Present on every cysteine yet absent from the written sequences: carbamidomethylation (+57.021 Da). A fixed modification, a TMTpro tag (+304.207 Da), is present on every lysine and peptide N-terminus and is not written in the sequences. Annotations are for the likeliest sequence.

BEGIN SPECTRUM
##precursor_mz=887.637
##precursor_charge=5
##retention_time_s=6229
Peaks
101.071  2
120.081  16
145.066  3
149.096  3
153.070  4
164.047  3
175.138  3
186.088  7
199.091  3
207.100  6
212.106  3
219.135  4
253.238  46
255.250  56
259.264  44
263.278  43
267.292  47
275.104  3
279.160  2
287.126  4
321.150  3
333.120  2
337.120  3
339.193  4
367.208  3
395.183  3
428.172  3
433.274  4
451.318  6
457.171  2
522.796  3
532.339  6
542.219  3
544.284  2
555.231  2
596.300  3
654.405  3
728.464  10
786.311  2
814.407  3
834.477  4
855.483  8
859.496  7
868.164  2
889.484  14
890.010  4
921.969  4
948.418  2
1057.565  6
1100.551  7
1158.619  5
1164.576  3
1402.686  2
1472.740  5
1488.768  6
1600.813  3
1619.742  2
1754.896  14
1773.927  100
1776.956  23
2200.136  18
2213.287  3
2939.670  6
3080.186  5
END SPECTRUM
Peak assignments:
- immonium Q, 101.071
- immonium F, 120.081
- b1, 433.274
- y1, 451.318
- b2, 532.339
- b4, 728.464
- b5, 859.496
- y6, 1057.565
- y18(2+), 1100.551
- y7, 1158.619
- y19(2+), 1164.576
- y10, 1472.740
- b12, 1488.768
- y11, 1600.813
- y13, 1754.896
- y18, 2200.136
Potential peptides:
#1 QVPVMQGAGMQGASMQGGSQPGGFSPGQSQVTPQDHEK	90%
Backbone bonds with an ion: 13 of 37
Precursor neutral mass: 4433.149 Da

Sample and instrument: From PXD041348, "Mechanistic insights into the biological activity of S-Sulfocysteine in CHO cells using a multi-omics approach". Derived from Cricetulus griseus. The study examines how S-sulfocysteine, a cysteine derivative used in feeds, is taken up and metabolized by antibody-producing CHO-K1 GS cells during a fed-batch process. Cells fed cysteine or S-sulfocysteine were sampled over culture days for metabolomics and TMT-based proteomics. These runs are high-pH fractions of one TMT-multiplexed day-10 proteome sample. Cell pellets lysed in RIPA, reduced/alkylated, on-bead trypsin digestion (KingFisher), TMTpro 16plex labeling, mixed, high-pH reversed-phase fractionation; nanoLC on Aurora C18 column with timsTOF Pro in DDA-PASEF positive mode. Sample details: run type: fraction series; strain: CHO-K1 GS; material: cells; extract: tryptic peptides, high pH reversed-phase fraction; fraction: fraction 3. Protein digestion was performed with trypsin. The spectra were recorded on timsTOF Pro.